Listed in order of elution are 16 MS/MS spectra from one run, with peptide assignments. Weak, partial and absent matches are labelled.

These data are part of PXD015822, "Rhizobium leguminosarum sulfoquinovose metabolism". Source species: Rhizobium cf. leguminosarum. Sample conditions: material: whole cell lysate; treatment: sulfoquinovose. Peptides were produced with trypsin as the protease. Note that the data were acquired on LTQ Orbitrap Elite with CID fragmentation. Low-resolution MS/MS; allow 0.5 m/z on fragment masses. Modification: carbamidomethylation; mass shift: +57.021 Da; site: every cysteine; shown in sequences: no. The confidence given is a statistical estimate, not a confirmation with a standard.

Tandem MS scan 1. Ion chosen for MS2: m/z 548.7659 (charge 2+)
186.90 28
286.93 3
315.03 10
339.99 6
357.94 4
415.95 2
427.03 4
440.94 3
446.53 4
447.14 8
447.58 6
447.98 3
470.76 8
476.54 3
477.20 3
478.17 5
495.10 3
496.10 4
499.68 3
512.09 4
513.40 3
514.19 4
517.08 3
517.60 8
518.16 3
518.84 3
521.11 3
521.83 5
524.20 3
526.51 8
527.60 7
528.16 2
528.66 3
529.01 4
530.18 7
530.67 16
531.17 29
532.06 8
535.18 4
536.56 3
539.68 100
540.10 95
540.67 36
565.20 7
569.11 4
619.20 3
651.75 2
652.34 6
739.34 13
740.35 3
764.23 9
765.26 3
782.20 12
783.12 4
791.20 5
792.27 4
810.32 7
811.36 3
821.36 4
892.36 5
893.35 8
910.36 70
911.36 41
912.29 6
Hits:
1. GQTASSSYKPA (0.99)
Modified residues: none
Calculated monoisotopic mass: 1095.5197 Da
Cleavage: one end was not made by the enzyme
Labelled peaks:
186.90  y2+
286.93  b3+
315.03  y3+
339.99  b4-H2O+
357.94  b4+
427.03  b5-H2O+
478.17  y4+
514.19  b6-H2O+
539.68  prec-H2O++
565.20  y5+
619.20  b7+
652.34  y6+
739.34  y7+
740.35  y7+ 13C
764.23  b8-H2O+
782.20  b8+
783.12  b8+ 13C
810.32  y8+
811.36  y8+ 13C
892.36  b9-H2O+
893.35  b9-NH3+ or y9-H2O+
910.36  b9+
911.36  y9+
912.29  y9+ 13C

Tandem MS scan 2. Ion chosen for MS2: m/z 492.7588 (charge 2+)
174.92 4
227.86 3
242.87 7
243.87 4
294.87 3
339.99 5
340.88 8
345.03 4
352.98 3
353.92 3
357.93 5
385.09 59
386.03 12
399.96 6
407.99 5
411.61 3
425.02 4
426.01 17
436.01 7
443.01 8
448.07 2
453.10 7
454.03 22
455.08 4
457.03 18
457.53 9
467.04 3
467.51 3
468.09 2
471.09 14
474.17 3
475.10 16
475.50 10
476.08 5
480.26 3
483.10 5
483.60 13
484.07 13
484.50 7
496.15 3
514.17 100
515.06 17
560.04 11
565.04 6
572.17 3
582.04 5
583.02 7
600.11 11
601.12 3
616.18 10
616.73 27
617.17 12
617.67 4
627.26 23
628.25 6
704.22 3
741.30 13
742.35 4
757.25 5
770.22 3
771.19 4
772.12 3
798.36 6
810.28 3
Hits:
1. AN[Deamidated]GNIEPLR (0.99)
Modified residues: deamidation on N2
Calculated monoisotopic mass: 983.5036 Da
Labelled peaks:
174.92  y1+
339.99  b4-H2O+
357.93  b4+
385.09  y3+
386.03  y3+ 13C
453.10  b5-H2O+
454.03  b5-NH3+
455.08  b5-NH3+ 13C
457.03  y8++
471.09  b5+
483.60  prec-H2O++
496.15  y4-H2O+
514.17  y4+
515.06  y4+ 13C
572.17  a6+
582.04  b6-H2O+
600.11  b6+
601.12  b6+ 13C
627.26  y5+
628.25  y5+ 13C
741.30  y6+
742.35  y6+ 13C
798.36  y7+
810.28  b8+

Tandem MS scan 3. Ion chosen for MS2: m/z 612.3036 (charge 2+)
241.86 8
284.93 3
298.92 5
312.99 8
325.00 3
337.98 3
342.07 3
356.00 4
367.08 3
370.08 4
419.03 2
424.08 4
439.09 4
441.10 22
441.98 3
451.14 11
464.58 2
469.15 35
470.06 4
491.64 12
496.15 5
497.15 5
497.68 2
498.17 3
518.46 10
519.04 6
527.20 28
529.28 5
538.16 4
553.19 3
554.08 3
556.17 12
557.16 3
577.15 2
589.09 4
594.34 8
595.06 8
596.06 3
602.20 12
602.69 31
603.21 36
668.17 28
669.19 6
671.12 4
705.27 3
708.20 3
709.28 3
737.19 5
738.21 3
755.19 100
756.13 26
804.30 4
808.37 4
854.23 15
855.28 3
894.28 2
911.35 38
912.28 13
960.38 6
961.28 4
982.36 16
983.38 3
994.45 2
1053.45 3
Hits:
1. GIAAGVSN[Deamidated]NTYR (0.70)
2. GIAAGVSNN[Deamidated]TYR (0.30)
Too few site-determining ions to place the modification firmly.
Labelled peaks, taking the likeliest candidate:
312.99  b4+
337.98  y2+
342.07  a5+
370.08  b5+
439.09  y3+
441.10  a6+
451.14  b6-H2O+
469.15  b6+
470.06  b6+ 13C
491.64  y9++
527.20  y10++
538.16  b7-H2O+
553.19  y4+
556.17  b7+
557.16  b7+ 13C
603.21  prec-H2O++
668.17  y5+
669.19  y5+ 13C
671.12  b8+
737.19  y6-H2O+
755.19  y6+
756.13  y6+ 13C
854.23  y7+
855.28  y7+ 13C
894.28  y8-NH3+
911.35  y8+
912.28  y8+ 13C
982.36  y9+
983.38  y9+ 13C
1053.45  y10+

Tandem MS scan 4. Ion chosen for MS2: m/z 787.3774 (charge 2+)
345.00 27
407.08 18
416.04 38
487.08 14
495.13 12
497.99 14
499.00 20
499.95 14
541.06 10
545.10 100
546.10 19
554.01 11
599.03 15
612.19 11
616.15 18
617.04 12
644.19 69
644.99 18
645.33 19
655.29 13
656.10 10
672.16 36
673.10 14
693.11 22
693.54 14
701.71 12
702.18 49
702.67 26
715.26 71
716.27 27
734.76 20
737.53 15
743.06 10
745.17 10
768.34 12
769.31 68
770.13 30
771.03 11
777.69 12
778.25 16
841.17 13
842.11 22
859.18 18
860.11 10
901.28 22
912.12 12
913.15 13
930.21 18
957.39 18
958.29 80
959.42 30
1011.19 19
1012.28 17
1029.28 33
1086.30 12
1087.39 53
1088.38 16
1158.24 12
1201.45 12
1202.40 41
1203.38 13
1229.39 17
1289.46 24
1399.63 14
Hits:
1. VANSDEGN[Deamidated]AAVEAAVR (0.98)
Modified residues: deamidation on N8
Calculated monoisotopic mass: 1572.7380 Da
Labelled peaks:
345.00  y3+
416.04  y4+
487.08  b5+
545.10  y5+
546.10  y5+ 13C
599.03  b6-NH3+
616.15  b6+
644.19  y6+
644.99  y6+ 13C
673.10  b7+
702.18  y14++
715.26  y7+
716.27  y7+ 13C
778.25  prec-H2O++
841.17  b9-H2O+
842.11  b9-NH3+
859.18  b9+
860.11  b9+ 13C
901.28  y9+
912.12  b10-H2O+
913.15  b10-NH3+
930.21  b10+
958.29  y10+
959.42  y10+ 13C
1011.19  b11-H2O+
1029.28  b11+
1087.39  y11+
1088.38  y11+ 13C
1158.24  b12+
1202.40  y12+
1203.38  y12+ 13C
1229.39  b13+
1289.46  y13+

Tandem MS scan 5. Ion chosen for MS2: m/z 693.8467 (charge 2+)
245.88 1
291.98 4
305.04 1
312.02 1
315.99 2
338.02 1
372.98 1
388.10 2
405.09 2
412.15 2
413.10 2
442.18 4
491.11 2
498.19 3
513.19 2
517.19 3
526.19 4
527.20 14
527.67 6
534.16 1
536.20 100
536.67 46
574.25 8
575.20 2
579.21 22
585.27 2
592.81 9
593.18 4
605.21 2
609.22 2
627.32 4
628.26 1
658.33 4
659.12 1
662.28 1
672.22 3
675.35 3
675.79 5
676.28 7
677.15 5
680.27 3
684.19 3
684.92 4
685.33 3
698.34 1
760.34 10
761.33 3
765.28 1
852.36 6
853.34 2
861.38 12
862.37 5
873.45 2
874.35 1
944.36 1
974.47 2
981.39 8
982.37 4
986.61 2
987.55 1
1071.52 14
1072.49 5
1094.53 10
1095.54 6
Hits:
1. SDIPLTAN[Deamidated]GEAAAR (0.95)
Modified residues: deamidation on N8
Calculated monoisotopic mass: 1385.6787 Da
Labelled peaks:
315.99  b3+
388.10  y4+
498.19  a5+
517.19  y5+
526.19  b5+
527.20  y11-H2O++
536.20  y11++
574.25  y6+
575.20  y6+ 13C
592.81  y12++
609.22  b6-H2O+
627.32  b6+
628.26  b6+ 13C
672.22  y7-NH3+
680.27  b7-H2O+
684.92  prec-H2O++
698.34  b7+
760.34  y8+
761.33  y8+ 13C
852.36  b9-H2O+
861.38  y9+
862.37  y9+ 13C
981.39  b10-H2O+
1071.52  y11+
1072.49  y11+ 13C

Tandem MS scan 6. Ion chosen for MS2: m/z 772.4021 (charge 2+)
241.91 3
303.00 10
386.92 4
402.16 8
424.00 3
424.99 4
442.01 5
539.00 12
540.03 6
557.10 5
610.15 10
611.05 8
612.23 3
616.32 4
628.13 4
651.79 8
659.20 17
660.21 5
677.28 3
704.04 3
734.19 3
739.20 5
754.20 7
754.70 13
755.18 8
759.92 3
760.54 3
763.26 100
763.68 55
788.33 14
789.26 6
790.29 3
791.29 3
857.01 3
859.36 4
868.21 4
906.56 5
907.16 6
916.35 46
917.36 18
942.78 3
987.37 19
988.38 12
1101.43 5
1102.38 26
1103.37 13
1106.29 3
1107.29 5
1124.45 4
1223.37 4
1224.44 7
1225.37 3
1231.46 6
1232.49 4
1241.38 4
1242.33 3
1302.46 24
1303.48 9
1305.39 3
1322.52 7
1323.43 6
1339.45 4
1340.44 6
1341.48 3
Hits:
1. QIAEN[Deamidated]AGAEGSIVVGK (0.99)
Modified residues: deamidation on N5
Calculated monoisotopic mass: 1542.7890 Da
Labelled peaks:
241.91  b2+
303.00  y3+
402.16  y4+
424.00  b4-H2O+
424.99  b4-NH3+
442.01  b4+
539.00  b5-H2O+
557.10  b5+
610.15  b6-H2O+
616.32  y13++
628.13  b6+
651.79  y14++
659.20  y7+
660.21  y7+ 13C
739.20  b8-NH3+
763.26  prec-H2O++
788.33  y8+
789.26  y8+ 13C
859.36  y9+
868.21  b9-NH3+
916.35  y10+
917.36  y10+ 13C
987.37  y11+
988.38  y11+ 13C
1102.38  y12+
1103.37  y12+ 13C
1124.45  b12-H2O+
1223.37  b13-H2O+
1224.44  b13-NH3+
1225.37  b13-NH3+ 13C
1231.46  y13+
1232.49  y13+ 13C
1241.38  b13+
1242.33  b13+ 13C
1302.46  y14+
1303.48  y14+ 13C
1322.52  b14-H2O+
1340.44  b14+
1341.48  b14+ 13C

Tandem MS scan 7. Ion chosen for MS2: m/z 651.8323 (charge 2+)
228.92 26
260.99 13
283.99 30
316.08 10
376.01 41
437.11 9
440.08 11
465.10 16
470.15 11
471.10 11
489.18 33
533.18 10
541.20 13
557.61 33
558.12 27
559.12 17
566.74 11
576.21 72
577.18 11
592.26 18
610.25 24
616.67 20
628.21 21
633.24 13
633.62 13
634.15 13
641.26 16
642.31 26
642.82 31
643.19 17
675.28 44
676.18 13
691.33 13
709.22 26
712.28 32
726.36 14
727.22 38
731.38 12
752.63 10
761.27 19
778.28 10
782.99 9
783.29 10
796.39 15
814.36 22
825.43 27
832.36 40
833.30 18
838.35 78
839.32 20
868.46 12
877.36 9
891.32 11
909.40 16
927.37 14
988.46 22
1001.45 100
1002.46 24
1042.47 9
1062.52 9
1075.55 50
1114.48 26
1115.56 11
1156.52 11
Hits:
1. STIYYVSLN[Deamidated]NK (0.95)
2. STIYYVSLNN[Deamidated]K (0.05)
Too few site-determining ions to place the modification firmly.
Modified residues: deamidation on N9
Calculated monoisotopic mass: 1301.6503 Da
Labelled peaks, taking the likeliest candidate:
260.99  y2+
283.99  b3-H2O+
376.01  y3+
437.11  a4+
465.10  b4+
489.18  y4+
557.61  y9++
576.21  y5+
577.18  y5+ 13C
610.25  b5-H2O+
628.21  b5+
642.82  prec-H2O++
675.28  y6+
676.18  y6+ 13C
709.22  b6-H2O+
727.22  b6+
796.39  b7-H2O+
814.36  b7+
838.35  y7+
839.32  y7+ 13C
909.40  b8-H2O+
927.37  b8+
1001.45  y8+
1002.46  y8+ 13C
1042.47  b9+
1114.48  y9+
1115.56  y9+ 13C
1156.52  b10+

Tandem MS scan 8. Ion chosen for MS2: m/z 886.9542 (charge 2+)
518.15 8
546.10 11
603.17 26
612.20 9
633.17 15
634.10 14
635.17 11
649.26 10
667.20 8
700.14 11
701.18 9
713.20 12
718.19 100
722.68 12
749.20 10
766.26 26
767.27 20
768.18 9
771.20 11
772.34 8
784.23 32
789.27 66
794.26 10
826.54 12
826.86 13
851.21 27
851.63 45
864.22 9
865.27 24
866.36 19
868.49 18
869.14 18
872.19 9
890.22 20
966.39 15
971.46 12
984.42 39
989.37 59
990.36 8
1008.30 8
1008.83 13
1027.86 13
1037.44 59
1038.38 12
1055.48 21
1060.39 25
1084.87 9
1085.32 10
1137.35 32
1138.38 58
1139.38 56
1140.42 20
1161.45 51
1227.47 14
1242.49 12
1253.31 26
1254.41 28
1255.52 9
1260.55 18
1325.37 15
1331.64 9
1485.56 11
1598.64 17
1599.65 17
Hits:
1. DNVLAVTAVTAN[Deamidated]GEEIR (0.98)
Modified residues: deamidation on N12
Calculated monoisotopic mass: 1771.8952 Da
Labelled peaks:
546.10  y4+
603.17  y5+
612.20  b6+
713.20  b7+
718.19  y6+
766.26  b8-H2O+
771.20  y7-H2O+
784.23  b8+
789.27  y7+
865.27  b9-H2O+
890.22  y8+
966.39  b10-H2O+
984.42  b10+
989.37  y9+
990.36  y9+ 13C
1037.44  b11-H2O+
1038.38  b11-H2O+ 13C
1055.48  b11+
1060.39  y10+
1161.45  y11+
1227.47  b13+
1242.49  y12-H2O+
1260.55  y12+
1331.64  y13+
1485.56  b15+
1598.64  b16+
1599.65  b16+ 13C

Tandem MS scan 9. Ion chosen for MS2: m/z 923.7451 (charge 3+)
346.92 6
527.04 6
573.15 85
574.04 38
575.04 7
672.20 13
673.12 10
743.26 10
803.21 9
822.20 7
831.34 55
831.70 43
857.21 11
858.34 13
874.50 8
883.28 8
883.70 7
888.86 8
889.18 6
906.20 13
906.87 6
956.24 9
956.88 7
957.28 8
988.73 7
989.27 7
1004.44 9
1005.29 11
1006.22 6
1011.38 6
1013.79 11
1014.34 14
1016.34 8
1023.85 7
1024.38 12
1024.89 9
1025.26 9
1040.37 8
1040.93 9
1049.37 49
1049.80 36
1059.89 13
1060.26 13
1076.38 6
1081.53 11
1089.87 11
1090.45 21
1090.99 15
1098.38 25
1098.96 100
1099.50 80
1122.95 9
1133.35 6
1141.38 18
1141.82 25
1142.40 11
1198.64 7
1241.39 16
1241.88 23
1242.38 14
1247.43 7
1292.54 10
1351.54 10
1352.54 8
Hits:
1. WTSLYAATSEMHDEAAFN[Deamidated]AVPEGDR (0.70)
2. none of these (0.30)
Labelled peaks:
573.15  y5+
574.04  y5+ 13C
672.20  y6+
743.26  y7+
858.34  y8+
883.28  b16++
956.24  b17++
989.27  y18++
1005.29  y9+
1006.22  y9+ 13C
1014.34  b18++
1024.38  y19++
1040.37  b19-H2O++
1049.37  b19++
1060.26  y20++
1076.38  y10+
1089.87  b20-H2O++
1098.96  b20++
1141.82  y21++
1241.88  y23++
1292.54  y24++

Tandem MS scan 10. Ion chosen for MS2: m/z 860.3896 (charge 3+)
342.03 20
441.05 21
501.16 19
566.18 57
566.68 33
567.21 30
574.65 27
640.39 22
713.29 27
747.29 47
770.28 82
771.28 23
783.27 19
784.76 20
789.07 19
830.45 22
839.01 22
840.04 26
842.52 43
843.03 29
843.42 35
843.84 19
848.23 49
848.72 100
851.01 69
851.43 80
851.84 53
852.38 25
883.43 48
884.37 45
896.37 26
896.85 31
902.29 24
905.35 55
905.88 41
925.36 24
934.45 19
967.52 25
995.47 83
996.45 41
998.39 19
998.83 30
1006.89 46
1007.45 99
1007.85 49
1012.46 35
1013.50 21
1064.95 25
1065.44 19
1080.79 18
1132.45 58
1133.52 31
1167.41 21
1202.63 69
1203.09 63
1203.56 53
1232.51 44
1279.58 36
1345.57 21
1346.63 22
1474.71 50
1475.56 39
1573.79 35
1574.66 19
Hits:
1. HAAYACDITYATNN[Deamidated]ELGFDYLR (0.45)
2. HAAYACDITYATN[Deamidated]NELGFDYLR (0.35)
3. none of these (0.20)
Too few site-determining ions to place the modification firmly.
Labelled peaks, taking the likeliest candidate:
566.18  y4+
713.29  y5+
770.28  y6+
771.28  y6+ 13C
784.76  b14++
789.07  y13++ or b7+
830.45  y14-H2O++
848.72  b15++
883.43  y7+
896.37  b16-H2O++ or y15++
902.29  b8+
905.35  b16++
925.36  b17-NH3++ or b17-H2O++
998.39  b18-H2O++
1007.45  b18++
1012.46  y8+
1013.50  y8+ 13C
1064.95  b19++
1203.09  b21++

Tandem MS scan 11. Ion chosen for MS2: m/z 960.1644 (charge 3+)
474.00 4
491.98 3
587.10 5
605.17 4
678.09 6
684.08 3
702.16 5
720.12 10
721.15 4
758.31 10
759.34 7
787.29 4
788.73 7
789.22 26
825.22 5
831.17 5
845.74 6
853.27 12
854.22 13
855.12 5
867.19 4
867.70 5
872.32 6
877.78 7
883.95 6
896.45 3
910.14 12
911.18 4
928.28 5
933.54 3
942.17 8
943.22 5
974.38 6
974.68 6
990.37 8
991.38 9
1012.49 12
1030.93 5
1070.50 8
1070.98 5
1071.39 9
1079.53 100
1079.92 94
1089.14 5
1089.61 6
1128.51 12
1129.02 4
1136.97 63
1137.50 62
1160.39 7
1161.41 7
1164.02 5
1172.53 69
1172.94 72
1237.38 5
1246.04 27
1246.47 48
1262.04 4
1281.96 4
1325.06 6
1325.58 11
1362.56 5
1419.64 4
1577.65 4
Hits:
1. LDSAFADPLELNQNSHIGTPGLVEALR at M+1 (0.98)
Modified residues: none
Calculated monoisotopic mass: 2876.4668 Da
Labelled peaks:
605.17  b6+
702.16  b7-H2O+
720.12  b7+ or y20+++
758.31  y21+++
789.22  a8+
853.27  y16++
854.22  y8+
855.12  y8+ 13C
910.14  y17++
933.54  b17++
974.38  y18++
1012.49  y10+ or b19++
1030.93  y19++
1070.50  y20-H2O++
1079.53  y20++
1089.61  b21++
1128.51  y21-NH3++ or y21-H2O++
1136.97  y21++
1172.94  y22++
1246.47  y23++
1325.58  y25++

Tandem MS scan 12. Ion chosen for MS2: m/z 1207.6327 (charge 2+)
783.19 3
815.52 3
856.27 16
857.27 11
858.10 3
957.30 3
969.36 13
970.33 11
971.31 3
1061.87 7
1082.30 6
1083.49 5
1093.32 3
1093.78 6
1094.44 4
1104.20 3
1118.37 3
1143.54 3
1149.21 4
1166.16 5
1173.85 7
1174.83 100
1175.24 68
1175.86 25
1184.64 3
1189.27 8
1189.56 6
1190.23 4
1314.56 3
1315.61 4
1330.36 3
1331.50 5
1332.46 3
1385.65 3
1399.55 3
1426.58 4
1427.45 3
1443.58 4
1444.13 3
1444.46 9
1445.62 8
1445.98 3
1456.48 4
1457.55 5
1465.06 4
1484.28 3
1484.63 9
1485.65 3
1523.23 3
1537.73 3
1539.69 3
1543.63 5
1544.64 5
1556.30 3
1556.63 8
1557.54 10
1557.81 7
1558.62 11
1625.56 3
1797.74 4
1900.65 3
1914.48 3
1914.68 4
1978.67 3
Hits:
1. Q[Deamidated]IMIEAATAGCAIILPEDGVIAR at M+1 (0.30)
2. QIMIEAATAGCAIILPEDGVIAR at M+2 (0.15)
3. none of these (0.55)
Deamidation and a 13C precursor both add about 1 Da.
Labelled peaks, taking the likeliest candidate:
856.27  y8+
969.36  y9+ or b10-H2O+
1082.30  y10+
1083.49  y10+ 13C
1314.56  b13-NH3+
1331.50  b13+
1332.46  b13+ 13C
1444.46  b14+
1445.62  b14+ 13C
1537.73  y15-NH3+
1539.69  b15-H2O+
1557.54  b15+
1797.74  y18+

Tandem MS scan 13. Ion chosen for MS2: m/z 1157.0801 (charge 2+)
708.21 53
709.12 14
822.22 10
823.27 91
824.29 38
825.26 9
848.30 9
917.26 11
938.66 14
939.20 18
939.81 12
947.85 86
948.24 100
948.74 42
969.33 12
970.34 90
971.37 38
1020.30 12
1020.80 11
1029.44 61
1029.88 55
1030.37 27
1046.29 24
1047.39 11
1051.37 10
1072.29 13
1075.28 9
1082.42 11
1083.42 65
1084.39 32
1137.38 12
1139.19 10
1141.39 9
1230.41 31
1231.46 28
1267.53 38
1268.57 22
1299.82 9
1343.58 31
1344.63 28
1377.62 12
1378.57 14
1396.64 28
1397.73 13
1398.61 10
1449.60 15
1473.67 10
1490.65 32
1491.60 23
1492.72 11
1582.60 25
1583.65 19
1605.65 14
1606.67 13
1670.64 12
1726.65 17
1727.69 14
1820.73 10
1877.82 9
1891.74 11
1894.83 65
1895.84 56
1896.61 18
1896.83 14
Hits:
1. AAIYPAGSWEIALFN[Deamidated]SQAQFK (0.95)
Modified residues: deamidation on N15
Calculated monoisotopic mass: 2312.1477 Da
Labelled peaks:
708.21  y6+
709.12  y6+ 13C
823.27  y7+
824.29  y7+ 13C
917.26  b9+
948.24  y17++
970.34  y8+
971.37  y8+ 13C
1029.44  y18++
1046.29  b10+
1047.39  b10+ 13C
1083.42  y9+
1084.39  y9+ 13C
1141.39  b11-H2O+
1230.41  b12+
1231.46  b12+ 13C
1267.53  y11+
1268.57  y11+ 13C
1343.58  b13+
1344.63  b13+ 13C
1378.57  y12-H2O+
1396.64  y12+
1397.73  y12+ 13C
1490.65  b14+
1491.60  b14+ 13C
1582.60  y13+
1583.65  y13+ 13C
1605.65  b15+
1606.67  b15+ 13C
1726.65  y15+
1727.69  y15+ 13C
1820.73  b17+
1877.82  y17-NH3+
1891.74  b18+
1894.83  y17+
1895.84  y17+ 13C

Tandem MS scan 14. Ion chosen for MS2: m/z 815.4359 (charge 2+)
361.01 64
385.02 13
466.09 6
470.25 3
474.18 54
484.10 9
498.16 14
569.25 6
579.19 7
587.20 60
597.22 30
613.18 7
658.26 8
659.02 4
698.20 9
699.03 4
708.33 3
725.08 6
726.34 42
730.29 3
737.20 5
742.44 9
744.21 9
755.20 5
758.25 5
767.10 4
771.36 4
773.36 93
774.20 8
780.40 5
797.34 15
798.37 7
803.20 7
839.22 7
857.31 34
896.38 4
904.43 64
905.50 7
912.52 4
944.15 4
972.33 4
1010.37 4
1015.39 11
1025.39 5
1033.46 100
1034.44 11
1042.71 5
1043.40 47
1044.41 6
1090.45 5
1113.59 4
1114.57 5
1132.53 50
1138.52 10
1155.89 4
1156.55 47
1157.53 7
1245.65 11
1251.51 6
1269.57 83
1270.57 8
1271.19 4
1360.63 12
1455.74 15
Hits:
1. GVIDLVEMN[Deamidated]ALIWR (0.99)
Modified residues: deamidation on N9
Calculated monoisotopic mass: 1628.8596 Da
Labelled peaks:
361.01  y2+
385.02  b4+
470.25  a5+
474.18  y3+
498.16  b5+
579.19  b6-H2O+
587.20  y4+
597.22  b6+
658.26  y5+
708.33  b7-H2O+
726.34  b7+
773.36  y6+
774.20  y6+ 13C
857.31  b8+
904.43  y7+
905.50  y7+ 13C
972.33  b9+
1015.39  y8-H2O+ or a10+
1025.39  b10-H2O+
1033.46  y8+
1034.44  y8+ 13C
1043.40  b10+
1044.41  b10+ 13C
1114.57  y9-H2O+
1132.53  y9+
1138.52  b11-H2O+
1156.55  b11+
1157.53  b11+ 13C
1245.65  y10+
1251.51  b12-H2O+
1269.57  b12+
1270.57  b12+ 13C
1360.63  y11+
1455.74  b13+

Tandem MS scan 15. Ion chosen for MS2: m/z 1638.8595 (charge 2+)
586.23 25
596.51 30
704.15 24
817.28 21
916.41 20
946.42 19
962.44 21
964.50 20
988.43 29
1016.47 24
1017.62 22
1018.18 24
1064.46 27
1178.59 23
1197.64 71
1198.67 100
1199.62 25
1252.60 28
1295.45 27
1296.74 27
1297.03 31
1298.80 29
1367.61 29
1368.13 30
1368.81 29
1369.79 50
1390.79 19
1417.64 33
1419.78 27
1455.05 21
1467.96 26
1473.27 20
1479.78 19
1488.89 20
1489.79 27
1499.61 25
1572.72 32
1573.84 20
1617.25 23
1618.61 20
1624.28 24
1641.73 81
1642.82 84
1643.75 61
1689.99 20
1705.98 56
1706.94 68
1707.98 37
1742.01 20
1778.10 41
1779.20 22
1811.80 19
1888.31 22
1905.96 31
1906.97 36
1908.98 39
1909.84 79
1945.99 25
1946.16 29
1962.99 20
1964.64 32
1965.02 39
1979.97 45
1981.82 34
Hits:
1. EGFAIVAEEAPAAGGEAAPAVAVPIAQLLASADAK at M+1 (0.80)
2. EGFAIVAEEAPAAGGEAAPAVAVPIAQ[Deamidated]LLASADAK (0.10)
Deamidation and a 13C precursor both add about 1 Da.
Labelled peaks, taking the likeliest candidate:
817.28  b8+
916.41  y9+
946.42  b9+
1197.64  y12+
1296.74  y13+
1499.61  b16+
1641.73  b18+
1642.82  b18+ 13C
1705.98  y18+
1706.94  y18+ 13C
1905.96  y20+
1906.97  y20+ 13C
1908.98  b21+
1945.99  y21-NH3+
1962.99  y21+
1979.97  b22+

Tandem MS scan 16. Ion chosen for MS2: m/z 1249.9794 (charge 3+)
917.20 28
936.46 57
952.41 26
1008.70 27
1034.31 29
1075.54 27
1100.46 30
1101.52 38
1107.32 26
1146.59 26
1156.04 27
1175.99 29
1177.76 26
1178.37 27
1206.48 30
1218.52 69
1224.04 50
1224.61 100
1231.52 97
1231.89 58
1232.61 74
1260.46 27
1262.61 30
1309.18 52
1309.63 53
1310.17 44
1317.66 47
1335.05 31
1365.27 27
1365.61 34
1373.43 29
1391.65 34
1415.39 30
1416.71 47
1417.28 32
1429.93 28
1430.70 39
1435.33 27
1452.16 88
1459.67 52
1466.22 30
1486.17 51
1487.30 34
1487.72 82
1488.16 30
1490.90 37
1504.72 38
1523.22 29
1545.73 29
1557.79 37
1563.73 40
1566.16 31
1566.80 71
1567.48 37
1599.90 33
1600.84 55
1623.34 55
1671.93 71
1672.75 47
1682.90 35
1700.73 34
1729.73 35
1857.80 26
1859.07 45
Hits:
1. VDADTLSAAATLLGQMAITAGHPIVVETVASPN[Deamidated]AIGDR at M+1 (0.65)
2. none of these (0.35)
Labelled peaks:
917.20  y18++
952.41  y19++
1101.52  y11+
1178.37  y36+++
1224.61  y24++
1309.63  y26++
1365.27  b28-H2O++
1416.71  y28++
1452.16  y29++
1459.67  b30++
1487.72  y30++
1523.22  y31++
1566.80  y32++
1623.34  y33++
1729.73  b36++